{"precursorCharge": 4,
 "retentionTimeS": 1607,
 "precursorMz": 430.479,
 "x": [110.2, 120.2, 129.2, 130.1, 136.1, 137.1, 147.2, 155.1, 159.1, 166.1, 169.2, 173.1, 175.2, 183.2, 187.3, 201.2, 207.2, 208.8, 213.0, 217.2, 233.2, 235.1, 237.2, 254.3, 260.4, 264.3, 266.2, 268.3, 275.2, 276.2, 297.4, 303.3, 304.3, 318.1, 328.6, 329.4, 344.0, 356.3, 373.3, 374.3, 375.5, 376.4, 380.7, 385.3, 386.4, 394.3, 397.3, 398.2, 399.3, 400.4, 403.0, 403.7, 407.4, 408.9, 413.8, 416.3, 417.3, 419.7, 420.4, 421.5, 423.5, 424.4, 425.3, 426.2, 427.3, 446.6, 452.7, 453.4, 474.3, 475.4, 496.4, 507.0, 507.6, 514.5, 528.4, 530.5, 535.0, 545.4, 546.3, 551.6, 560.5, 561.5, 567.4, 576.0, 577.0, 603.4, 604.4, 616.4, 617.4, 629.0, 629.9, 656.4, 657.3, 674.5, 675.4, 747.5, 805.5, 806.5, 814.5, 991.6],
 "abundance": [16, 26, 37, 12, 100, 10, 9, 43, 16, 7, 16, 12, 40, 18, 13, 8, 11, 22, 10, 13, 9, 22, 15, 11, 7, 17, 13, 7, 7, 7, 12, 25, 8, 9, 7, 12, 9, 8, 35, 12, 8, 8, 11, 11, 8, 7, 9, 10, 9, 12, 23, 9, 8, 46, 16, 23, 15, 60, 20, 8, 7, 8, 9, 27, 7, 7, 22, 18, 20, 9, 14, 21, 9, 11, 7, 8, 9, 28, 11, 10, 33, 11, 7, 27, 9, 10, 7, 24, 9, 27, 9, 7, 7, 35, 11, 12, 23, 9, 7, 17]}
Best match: EAYVHKSVMEELKR
Reliability: firm
Other contenders: nothing close
Modifications: none | Molecular formula: C75H123N21O23S | Intensity explained: 35%
What each peak is:
175.2	y1
303.3	y2
416.3	y3
208.8	y3++
545.4	y4
674.5	y5
805.5	y6
991.6	y8
496.4	y8++
560.5	y9++
629.0	y10++
419.7	y10+++
201.2	b2
528.4	y4-NH3
656.4	y5-H2O
657.3	y5-NH3
183.2	b2-H2O
173.1	a2
110.2	immonium H
136.1	immonium Y
546.3	y4 13C
675.4	y5 13C
806.5	y6 13C

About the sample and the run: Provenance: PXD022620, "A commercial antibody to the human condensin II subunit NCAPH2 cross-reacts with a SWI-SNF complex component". The specimen is from Homo sapiens. The proteins underwent trypsin digestion. Which fragmentation method? HCD. Fragment masses are of low resolution, good to about 0.5 m/z.